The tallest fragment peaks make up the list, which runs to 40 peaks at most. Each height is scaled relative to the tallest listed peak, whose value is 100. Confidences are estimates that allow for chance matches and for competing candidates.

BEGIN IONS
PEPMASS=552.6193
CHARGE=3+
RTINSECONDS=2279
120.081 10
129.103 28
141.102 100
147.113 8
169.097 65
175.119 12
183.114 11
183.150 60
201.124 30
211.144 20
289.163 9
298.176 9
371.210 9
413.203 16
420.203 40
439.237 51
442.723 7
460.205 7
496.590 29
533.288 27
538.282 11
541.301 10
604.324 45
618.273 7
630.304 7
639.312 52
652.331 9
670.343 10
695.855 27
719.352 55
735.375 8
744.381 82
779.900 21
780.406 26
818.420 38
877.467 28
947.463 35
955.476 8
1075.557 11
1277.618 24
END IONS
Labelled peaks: y(1) (175.12), y(2) (289.16), y(3) (420.20), y(4) (533.29), y(5) (604.32), y(6) (719.35), y(7) (818.42), y(8) (947.46), y(9) (1075.56), y(9)²⁺ (538.28), y(11) (1277.62), y(11)²⁺ (639.31), y(12)²⁺ (695.86), y(13)²⁺ (744.38), y(13)³⁺ (496.59), y(14)²⁺ (779.90), b(2) (169.10), y(11)-H2O²⁺ (630.30), y(13)-H2O²⁺ (735.38), a(2) (141.10), internal IS-H2O (183.11), internal PI-CO (183.15), internal IS (201.12), internal PI (211.14), internal PIS (298.18), internal PISD (413.20), internal SDKE (460.21), internal PISDK (541.30), internal PISDKE (670.34), y(14)²⁺ M+1 (780.41)
Best match: PAPISDKEVDAIMNR (probable, 90%)
Modified residues: none
Chemical formula: C70H118N20O24S
Precursor mass error: +0.7 ppm
Intensity explained: 84%
Residues the ladder does not order: S5-D6

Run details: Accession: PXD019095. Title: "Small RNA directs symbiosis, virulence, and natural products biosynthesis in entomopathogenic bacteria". The sample was prepared from Photorhabdus laumondii. Protease for the digest: trypsin. Spectra from Q Exactive.